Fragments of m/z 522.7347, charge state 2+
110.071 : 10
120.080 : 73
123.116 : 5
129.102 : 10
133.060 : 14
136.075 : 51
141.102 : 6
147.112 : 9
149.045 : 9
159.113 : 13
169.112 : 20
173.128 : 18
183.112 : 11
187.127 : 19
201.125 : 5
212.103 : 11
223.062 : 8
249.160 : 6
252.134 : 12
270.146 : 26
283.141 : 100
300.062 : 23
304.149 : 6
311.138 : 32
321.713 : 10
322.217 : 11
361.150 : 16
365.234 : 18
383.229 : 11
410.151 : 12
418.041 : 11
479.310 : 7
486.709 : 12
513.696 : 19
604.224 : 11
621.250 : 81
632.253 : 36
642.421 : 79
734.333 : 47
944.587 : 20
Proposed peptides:
  FYLPNC(mmts)NK - very likely, 95%
Mods: methylthio (MMTS) blocking on C6; Elemental formula: C47H69N11O12S2; Error: -1.9 ppm; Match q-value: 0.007; Species: Homo sapiens; Observed mass: 1043.455 Da
Ions assigned:
110.071 : 10 <unassigned>
120.080 : 73 <imm(F)>
123.116 : 5 <unassigned>
129.102 : 10 <y1-H2O>
133.060 : 14 <unassigned>
136.075 : 51 <imm(Y)>
141.102 : 6 <unassigned>
147.112 : 9 <y1>
149.045 : 9 <unassigned>
159.113 : 13 <unassigned>
169.112 : 20 <unassigned>
173.128 : 18 <unassigned>
183.112 : 11 <unassigned>
187.127 : 19 <unassigned>
201.125 : 5 <unassigned>
212.103 : 11 <internal PN>
223.062 : 8 <unassigned>
249.160 : 6 <unassigned>
252.134 : 12 <unassigned>
270.146 : 26 <unassigned>
283.141 : 100 <a2>
300.062 : 23 <unassigned>
304.149 : 6 <unassigned>
311.138 : 32 <b2>
321.713 : 10 <unassigned>
322.217 : 11 <unassigned>
361.150 : 16 <unassigned>
365.234 : 18 <unassigned>
383.229 : 11 <unassigned>
410.151 : 12 <y3>
418.041 : 11 <unassigned>
479.310 : 7 <unassigned>
486.709 : 12 <unassigned>
513.696 : 19 <unassigned>
604.224 : 11 <y5-NH3>
621.250 : 81 <y5>
632.253 : 36 <unassigned>
642.421 : 79 <unassigned>
734.333 : 47 <y6>
944.587 : 20 <unassigned>

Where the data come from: The biological material was derived from Homo sapiens. The peptides result from digestion with trypsin. The data come from Orbitrap Exploris 480.